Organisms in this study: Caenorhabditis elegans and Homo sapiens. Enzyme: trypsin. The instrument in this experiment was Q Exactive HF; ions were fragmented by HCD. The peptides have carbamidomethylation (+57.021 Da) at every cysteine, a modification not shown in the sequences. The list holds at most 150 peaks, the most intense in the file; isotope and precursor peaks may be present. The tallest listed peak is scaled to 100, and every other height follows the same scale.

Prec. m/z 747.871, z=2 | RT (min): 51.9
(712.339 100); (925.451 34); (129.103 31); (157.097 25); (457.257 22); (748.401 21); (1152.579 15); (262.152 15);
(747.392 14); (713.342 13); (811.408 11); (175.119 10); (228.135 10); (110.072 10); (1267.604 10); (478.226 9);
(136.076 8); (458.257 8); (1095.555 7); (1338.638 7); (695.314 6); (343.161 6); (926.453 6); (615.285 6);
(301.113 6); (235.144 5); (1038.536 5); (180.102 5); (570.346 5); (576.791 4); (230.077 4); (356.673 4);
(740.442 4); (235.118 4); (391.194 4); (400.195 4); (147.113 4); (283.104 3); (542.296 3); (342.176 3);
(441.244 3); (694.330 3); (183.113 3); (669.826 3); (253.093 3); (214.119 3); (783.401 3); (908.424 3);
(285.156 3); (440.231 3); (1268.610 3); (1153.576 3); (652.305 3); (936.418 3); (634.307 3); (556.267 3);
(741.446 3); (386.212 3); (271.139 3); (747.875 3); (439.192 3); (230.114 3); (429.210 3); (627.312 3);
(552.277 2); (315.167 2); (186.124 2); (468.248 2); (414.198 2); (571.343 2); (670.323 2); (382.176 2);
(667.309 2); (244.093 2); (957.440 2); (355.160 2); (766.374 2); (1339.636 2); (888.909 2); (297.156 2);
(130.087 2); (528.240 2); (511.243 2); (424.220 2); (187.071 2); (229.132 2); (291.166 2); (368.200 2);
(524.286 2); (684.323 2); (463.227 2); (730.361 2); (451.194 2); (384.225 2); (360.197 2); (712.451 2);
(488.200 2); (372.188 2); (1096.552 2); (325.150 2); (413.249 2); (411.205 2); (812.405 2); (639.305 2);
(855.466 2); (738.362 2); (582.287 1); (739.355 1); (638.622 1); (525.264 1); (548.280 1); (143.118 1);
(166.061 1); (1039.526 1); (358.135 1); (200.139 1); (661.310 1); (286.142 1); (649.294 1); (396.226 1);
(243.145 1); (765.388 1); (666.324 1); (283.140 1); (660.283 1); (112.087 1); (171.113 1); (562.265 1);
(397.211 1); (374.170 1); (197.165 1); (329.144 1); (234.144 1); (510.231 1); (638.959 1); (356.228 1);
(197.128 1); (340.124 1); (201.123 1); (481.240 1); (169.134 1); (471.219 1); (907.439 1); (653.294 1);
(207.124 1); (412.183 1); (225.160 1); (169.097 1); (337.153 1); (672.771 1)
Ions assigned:
  175.119 y1
  262.152 y2
  391.194 y3
  478.226 y4
  615.285 y5
  712.339 y6
  811.408 y7
  925.451 y8
  463.227 y8²⁺
  1038.536 y9
  1095.555 y10
  548.280 y10²⁺
  1152.579 y11
  576.791 y11²⁺
  1267.604 y12
  634.307 y12²⁺
  1338.638 y13
  669.826 y13²⁺
  157.097 b2
  228.135 b3
  343.161 b4
  783.401 b9
  374.170 y3-NH3
  694.330 y6-H2O
  695.314 y6-NH3
  907.439 y8-H2O
  908.424 y8-NH3
  661.310 y13-NH3²⁺
  325.150 b4-H2O
  382.176 b5-H2O
  439.192 b6-H2O
  552.277 b7-H2O
  666.324 b8-H2O
  667.309 b8-NH3
  765.388 b9-H2O
  766.374 b9-NH3
  652.305 b14-NH3²⁺
  129.103 a2
  200.139 a3
  315.167 a4
  739.355 precursor-NH3²⁺
  143.118 internal VA-CO
  169.134 internal VP-CO
  171.113 internal VA
  186.124 internal NV-CO
  187.071 internal AD
  197.128 internal VP
  207.124 internal PH-CO
  214.119 internal NV
  230.077 internal DGG
  235.118 internal PH
  244.093 internal ADG
  285.156 internal GIN
  286.142 internal VAD
  301.113 internal ADGG
  342.176 internal GGIN
  384.225 internal GINV
  451.194 internal PHSE
  110.072 H immonium
  112.087 R-NH3 immonium
  670.323 y13²⁺+i
  713.342 y6+i
  812.405 y7+i
  926.453 y8+i
  1096.552 y10+i
  1153.576 y11+i
  1268.610 y12+i
  1339.636 y13+i
Peptide matches:
  GVADGGINVPHSESR	firm
Mods: none | Formula: C61H99N21O23 | Calculated monoisotopic mass: 1493.7223 Da | Bonds covered: 13 of 14 | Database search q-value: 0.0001 | Organism: Caenorhabditis elegans | Measured neutral mass: 1493.727 Da | Residues whose order the peaks leave open: G1-V2